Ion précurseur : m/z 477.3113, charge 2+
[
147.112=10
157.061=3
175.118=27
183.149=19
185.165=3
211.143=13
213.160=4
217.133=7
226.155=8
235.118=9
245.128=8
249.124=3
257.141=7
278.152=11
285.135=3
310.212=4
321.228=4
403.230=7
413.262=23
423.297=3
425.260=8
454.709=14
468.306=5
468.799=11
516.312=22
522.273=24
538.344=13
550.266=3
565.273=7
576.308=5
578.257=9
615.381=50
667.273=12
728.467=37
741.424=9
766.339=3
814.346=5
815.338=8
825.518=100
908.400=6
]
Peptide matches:
* KPIVLIDR (confidence 99%)
Bonds covered: 6 of 7
Peptide ends: one end was not made by the enzyme
Stretches of unproven order: I6-D7
Peak labels: 825.518 -> y7 | 615.381 -> y5 | 728.467 -> y6 | 175.118 -> y1 | 413.262 -> y7^2 | 516.312 -> y4 | 211.143 -> b4-17^2 | 468.799 -> precursor-17^2 | 226.155 -> b2 | 403.230 -> y3 | 468.306 -> precursor-18^2 | 321.228 -> b3-18 | 310.212 -> int. PIV | 213.160 -> int. IV | 423.297 -> int. PIVL | 185.165 -> int. IV-28

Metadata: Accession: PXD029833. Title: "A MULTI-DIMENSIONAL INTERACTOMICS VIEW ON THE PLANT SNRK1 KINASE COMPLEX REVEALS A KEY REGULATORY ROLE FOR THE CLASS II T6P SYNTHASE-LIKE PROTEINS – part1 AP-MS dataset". The sample material stems from Arabidopsis thaliana. The proteins were cleaved with trypsin.